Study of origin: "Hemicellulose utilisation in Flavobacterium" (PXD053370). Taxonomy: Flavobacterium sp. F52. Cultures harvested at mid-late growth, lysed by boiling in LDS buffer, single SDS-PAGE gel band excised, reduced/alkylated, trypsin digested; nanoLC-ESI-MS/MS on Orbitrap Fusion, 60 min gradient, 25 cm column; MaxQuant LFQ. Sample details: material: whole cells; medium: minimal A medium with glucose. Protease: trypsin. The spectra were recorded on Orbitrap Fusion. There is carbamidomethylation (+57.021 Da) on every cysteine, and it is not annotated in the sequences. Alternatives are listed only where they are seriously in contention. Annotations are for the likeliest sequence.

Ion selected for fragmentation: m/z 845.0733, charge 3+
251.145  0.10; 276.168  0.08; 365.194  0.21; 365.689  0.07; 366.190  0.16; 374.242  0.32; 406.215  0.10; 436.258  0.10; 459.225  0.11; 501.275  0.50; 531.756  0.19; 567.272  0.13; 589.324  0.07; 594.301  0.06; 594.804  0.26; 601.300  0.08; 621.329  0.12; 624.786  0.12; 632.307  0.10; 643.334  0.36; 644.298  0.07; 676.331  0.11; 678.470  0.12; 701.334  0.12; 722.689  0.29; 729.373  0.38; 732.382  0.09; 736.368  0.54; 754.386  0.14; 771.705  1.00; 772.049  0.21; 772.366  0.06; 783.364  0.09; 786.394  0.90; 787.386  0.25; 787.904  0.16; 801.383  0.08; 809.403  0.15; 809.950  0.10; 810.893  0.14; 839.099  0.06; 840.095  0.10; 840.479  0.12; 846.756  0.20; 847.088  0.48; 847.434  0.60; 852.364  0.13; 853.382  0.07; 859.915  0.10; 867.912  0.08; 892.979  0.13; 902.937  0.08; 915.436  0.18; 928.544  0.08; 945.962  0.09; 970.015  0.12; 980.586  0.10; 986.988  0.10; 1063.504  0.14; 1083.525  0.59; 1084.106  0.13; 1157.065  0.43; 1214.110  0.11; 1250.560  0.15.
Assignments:
276.168 → y2 +TR
501.275 → y4 +PQ
251.145 → y4++
632.307 → y5 +M
729.373 → y6 +P
365.194 → y6++
786.394 → y7 +G
915.436 → y8 +E
531.756 → y9++ +F
567.272 → y10++ +A
624.786 → y11++ +D
644.298 → b6
701.334 → b7 +G
783.364 → b8-NH3
Peptide call: VLNMADGVCLLVDAFEGPMPQTR [99%]
Chemical formula: C109H177N29O34S3; Calculated monoisotopic mass: 2532.2175 Da; Error: -7.7 ppm; Cleavages seen: 11 of 22; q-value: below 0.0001; Measured neutral mass: 2532.198 Da; Order not shown by the fragments: V1-D6, V8-V12, P20-Q21, T22-R23